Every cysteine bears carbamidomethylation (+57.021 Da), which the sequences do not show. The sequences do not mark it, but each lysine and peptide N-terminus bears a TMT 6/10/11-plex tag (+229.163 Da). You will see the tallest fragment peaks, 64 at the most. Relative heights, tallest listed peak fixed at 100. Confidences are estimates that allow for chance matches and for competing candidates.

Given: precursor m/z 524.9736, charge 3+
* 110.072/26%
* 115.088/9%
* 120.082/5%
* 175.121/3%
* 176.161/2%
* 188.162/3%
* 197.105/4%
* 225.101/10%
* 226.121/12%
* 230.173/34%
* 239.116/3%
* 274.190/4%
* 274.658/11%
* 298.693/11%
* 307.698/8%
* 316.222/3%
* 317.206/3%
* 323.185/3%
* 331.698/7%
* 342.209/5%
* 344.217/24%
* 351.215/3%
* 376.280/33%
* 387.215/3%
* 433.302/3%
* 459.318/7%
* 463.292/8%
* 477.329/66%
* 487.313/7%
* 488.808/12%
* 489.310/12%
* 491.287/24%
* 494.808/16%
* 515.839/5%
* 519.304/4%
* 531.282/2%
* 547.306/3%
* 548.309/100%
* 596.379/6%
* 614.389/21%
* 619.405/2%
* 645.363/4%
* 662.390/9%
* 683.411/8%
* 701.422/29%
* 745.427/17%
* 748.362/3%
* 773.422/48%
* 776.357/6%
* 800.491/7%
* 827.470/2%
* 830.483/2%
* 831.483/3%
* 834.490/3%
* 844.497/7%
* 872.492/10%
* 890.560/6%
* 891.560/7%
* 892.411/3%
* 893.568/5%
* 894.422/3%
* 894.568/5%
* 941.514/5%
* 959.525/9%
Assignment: NFGPQVSHTK
How sure: secure, 99%
Alternative assignments: none found
PTMs: only the fixed ones
Chemical formula: C65[13C]8H115N17[15N]2O19
Cleavages seen: 9 of 9
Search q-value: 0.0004
Protein match: Probable butyrate:acetyl-CoA coenzyme A-transferase (Dhaf_2858, B8FXG2)
Protein positions: 134-143
Measured neutral mass: 1571.899 Da
Specificity: one end was not made by the enzyme
Fragment matches: 110.072 (immonium H), 120.082 (immonium F), 197.105 (SH-CO internal), 225.101 (SH internal), 226.121 (PQ internal), 230.173 (cleaved tag), 239.116 (HT internal), 298.693 (y3-H2O(2+)), 307.698 (y3(2+)), 316.222 (a1), 342.209 (y4-H2O(2+)), 344.217 (b1), 351.215 (y4(2+)), 376.280 (y1), 459.318 (y2-H2O), 463.292 (a2), 477.329 (y2), 491.287 (b2), 519.304 (prec-NH3(3+)), 531.282 (b3-NH3), 548.309 (b3), 596.379 (y3-H2O), 614.389 (y3), 645.363 (b4), 683.411 (y4-H2O), 701.422 (y4), 745.427 (a5), 773.422 (b5), 800.491 (y5), 844.497 (a6), 872.492 (b6), 941.514 (b7-H2O), 959.525 (b7)

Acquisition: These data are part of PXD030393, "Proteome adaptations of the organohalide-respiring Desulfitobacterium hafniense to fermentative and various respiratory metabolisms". The sample is from Desulfitobacterium hafniense DCB-2. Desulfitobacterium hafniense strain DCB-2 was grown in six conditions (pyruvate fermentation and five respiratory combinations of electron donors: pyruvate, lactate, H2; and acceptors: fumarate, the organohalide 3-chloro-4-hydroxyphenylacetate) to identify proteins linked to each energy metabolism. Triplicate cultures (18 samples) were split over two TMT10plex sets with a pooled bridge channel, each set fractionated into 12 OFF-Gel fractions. Proteolysis: trypsin. MS/MS on Orbitrap Fusion Lumos, fragmentation by HCD.